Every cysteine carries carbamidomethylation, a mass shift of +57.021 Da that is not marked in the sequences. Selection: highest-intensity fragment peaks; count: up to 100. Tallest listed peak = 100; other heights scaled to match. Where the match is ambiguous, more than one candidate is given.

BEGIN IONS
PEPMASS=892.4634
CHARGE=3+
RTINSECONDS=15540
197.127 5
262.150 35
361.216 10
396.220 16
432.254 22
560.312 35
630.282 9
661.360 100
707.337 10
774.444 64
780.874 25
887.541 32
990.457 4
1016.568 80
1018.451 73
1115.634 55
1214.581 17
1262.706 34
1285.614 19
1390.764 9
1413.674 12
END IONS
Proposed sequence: TREGADLGSMPVAQFVELLTQAVSR
Reliability: 99%
Runners-up: none
Error: -2.4 ppm
Explained intensity: 95%
Protein match: Threonine--tRNA ligase (thrS, Q88K27)
Protein's organism: Pseudomonas putida
Marked peaks:
- 262.150: y2 +SR
- 361.216: y3 +V
- 432.254: y4 +A
- 560.312: y5 +Q
- 661.360: y6 +T
- 774.444: y7 +L
- 1016.568: y9 +EL
- 1115.634: y10 +V
- 1262.706: y11 +F
- 1390.764: y12 +Q
- 630.282: b6
- 1018.451: b10
- 1214.581: b12 +PV
- 1285.614: b13 +A
- 1413.674: b14 +Q
- 707.337: b14++
- 780.874: b15++ +F
- 990.457: a10
- 197.127: int PV
- 396.220: int PVAQ

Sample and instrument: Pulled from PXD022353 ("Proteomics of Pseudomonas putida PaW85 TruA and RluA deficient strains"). The sample comes from Pseudomonas putida KT2440. Sample details: strain: PaW85 (KT2440 isogenic); material: whole cells; genotype: rluA deletion; medium: M9 glucose + casamino acids; time: mid-log phase. The proteins had been digested by trypsin. The instrument used was LTQ Orbitrap XL.